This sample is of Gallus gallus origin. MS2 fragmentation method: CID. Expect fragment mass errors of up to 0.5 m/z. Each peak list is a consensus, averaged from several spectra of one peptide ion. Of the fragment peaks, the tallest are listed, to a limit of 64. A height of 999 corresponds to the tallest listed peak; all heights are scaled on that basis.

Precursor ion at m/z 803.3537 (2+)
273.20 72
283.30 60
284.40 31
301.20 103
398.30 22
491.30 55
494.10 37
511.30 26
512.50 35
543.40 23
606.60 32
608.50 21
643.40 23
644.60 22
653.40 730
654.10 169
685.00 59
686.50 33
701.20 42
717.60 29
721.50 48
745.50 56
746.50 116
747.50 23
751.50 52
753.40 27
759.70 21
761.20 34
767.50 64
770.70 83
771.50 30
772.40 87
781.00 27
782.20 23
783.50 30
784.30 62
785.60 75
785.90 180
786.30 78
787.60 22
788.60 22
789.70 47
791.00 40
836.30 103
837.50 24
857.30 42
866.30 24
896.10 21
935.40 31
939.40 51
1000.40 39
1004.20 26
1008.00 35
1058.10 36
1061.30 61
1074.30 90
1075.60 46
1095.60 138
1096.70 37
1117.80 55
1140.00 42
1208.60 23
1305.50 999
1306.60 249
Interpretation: NWPIC(+57.02)VDDDWGTK, very high, 99%
Formula: C71H100N18O23S | Bond coverage: 9 of 12 | Source protein: Fibrinogen alpha chain (FGA, P14448) | Residues the ladder does not order: W10-K13
Annotation: 1305.50 y11, 653.40 y11(2+) or b5-H2O, 1306.60 y11 iso1, 1095.60 y9, 746.50 y12(2+), 836.30 y7, 301.20 b2, 770.70 b6, 273.20 a2, 283.30 b2-H2O, 491.30 y4, 721.50 y6, 1000.40 b8, 1096.70 y9 iso1, 935.40 y8, 753.40 b6-NH3, 511.30 b4, 643.40 a5, 1208.60 y10, 398.30 b3